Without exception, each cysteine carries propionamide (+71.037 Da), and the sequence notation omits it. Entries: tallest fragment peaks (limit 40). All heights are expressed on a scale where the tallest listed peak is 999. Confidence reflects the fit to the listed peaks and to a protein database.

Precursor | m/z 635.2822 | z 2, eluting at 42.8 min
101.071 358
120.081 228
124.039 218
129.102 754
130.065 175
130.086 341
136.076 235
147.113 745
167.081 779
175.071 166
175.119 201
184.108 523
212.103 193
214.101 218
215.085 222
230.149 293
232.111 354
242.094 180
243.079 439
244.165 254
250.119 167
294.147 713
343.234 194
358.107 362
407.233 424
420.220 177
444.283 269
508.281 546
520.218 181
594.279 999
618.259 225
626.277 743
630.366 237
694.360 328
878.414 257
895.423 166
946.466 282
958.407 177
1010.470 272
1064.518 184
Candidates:
* QMDSNWTLM[+15.9949]K (confidence 99%)
Modified residues: oxidation on M9
Intensity explained: 61%
Backbone bonds with an ion: 7 of 9
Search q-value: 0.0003
Source protein: Xaa-Pro aminopeptidase 1 (XPNPEP1, Q1JPJ2)
Taxon: Bos taurus
Precursor neutral mass: 1268.550 Da
Residues the ladder does not order: Q1-M2, S4-N5
Fragment ions:
101.071: a1+
129.102: y1-H2O+
130.086: y1-NH3+
147.113: y1+
230.149: y2-CH4SO+
232.111: a2+
242.094: b2-H2O+
243.079: b2-NH3+
294.147: y2+
343.234: y3-CH4SO+
358.107: b3-NH3+
407.233: y3+
444.283: y4-CH4SO+
508.281: y4+
626.277: precursor-H2O++
630.366: y5-CH4SO+
694.360: y5+
878.414: y7-NH3+
895.423: y7+
946.466: y8-CH4SO+
958.407: b8-H2O+
1010.470: y8+

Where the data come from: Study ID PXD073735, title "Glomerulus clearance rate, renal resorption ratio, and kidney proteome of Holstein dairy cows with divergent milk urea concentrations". Sample from Bos taurus. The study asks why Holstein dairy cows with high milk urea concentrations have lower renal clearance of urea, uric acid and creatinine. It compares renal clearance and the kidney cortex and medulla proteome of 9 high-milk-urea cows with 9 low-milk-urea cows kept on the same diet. Conditions of this sample: strain: German Holstein; material: kidney cortex and medulla; medium: total mixed ration, 15% crude protein. The sample was digested using trypsin. The experiment used Q Exactive HF as its mass spectrometer.